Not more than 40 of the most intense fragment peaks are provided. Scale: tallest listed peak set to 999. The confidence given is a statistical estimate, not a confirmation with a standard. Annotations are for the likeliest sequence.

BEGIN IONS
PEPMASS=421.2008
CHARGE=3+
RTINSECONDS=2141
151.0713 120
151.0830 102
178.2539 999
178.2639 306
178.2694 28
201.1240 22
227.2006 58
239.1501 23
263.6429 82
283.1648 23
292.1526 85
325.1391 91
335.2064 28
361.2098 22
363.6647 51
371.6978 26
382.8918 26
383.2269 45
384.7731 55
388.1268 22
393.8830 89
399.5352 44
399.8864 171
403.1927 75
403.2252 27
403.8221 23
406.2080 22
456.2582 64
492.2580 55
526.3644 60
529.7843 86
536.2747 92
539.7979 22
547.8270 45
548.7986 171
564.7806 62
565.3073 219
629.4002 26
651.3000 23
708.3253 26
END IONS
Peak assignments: 536.2747 (y_4); 363.6647 (b_6 2+); 708.3253 (y_6); 651.3000 (y_5)
Best candidate: SRFYGDLM[Oxidation]EK
Confidence in the match: 0.90
Modifications: oxidation on M8
Formula: C55H84N14O18S
Monoisotopic mass: 1260.5809 Da
Precursor error: -0.2 ppm
Backbone bonds with an ion: 3 of 9
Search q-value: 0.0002
Source protein: Probable ATP-dependent RNA helicase DDX23 (DDX23, Q9BUQ8)
Position in protein: 317-326
Taxon: Homo sapiens

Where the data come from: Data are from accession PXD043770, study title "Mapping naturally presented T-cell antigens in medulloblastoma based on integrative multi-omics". Sample organism: Homo sapiens. Sample conditions: material: brain tumor tissue; clinical group: medulloblastoma; extract: HLA class I immunoprecipitation (W6/32). Enzyme: none (no digestion step). Mass spectrometer Orbitrap Fusion Lumos, fragmentation CID.